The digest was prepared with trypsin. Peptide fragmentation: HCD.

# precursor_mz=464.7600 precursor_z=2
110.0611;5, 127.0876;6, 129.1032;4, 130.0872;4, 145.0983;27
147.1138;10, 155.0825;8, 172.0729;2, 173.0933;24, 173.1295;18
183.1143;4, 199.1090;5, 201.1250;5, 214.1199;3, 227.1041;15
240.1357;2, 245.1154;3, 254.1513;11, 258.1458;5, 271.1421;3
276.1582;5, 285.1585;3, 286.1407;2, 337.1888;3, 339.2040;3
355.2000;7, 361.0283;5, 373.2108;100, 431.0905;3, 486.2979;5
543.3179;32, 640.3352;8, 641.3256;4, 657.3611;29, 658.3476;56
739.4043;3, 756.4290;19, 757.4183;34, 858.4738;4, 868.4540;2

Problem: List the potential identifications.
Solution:
- ATVNGLPEK (99%)

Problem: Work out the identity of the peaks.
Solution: y3 = 373.2108, y5 = 543.3179, y6 = 657.3611, a2 = 145.0983, b2 = 173.0933, y7 = 756.4290, internal-TV-CO = 173.1295, internal-PE = 227.1041, b3-H2O = 254.1513, y1 = 147.1138, b2-H2O = 155.0825, y6-NH3 = 640.3352, y3-H2O = 355.2000, y2 = 276.1582, internal-TV = 201.1250, y2-H2O = 258.1458, internal-PE-CO = 199.1090, y4 = 486.2979, y1-NH3 = 130.0872, y1-H2O = 129.1032, internal-TV-H2O = 183.1143, internal-NGL = 285.1585, internal-VN = 214.1199, y7-NH3 = 739.4043, internal-VNG = 271.1421, internal-NG = 172.0729

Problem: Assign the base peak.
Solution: m/z: 373.2108 | Ion: y3 | Description: the last 3 residues (PEK), charge 1+

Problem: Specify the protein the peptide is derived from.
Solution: Leukocyte-associated immunoglobulin-like receptor 1 (LAIR1, Q6GTX8), residues 224 to 232.

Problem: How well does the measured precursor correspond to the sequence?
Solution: The computed m/z is 464.7585; the error is therefore +3.1 ppm.

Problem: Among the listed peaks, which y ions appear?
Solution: y1, y2, y3, y4, y5, y6 and y7.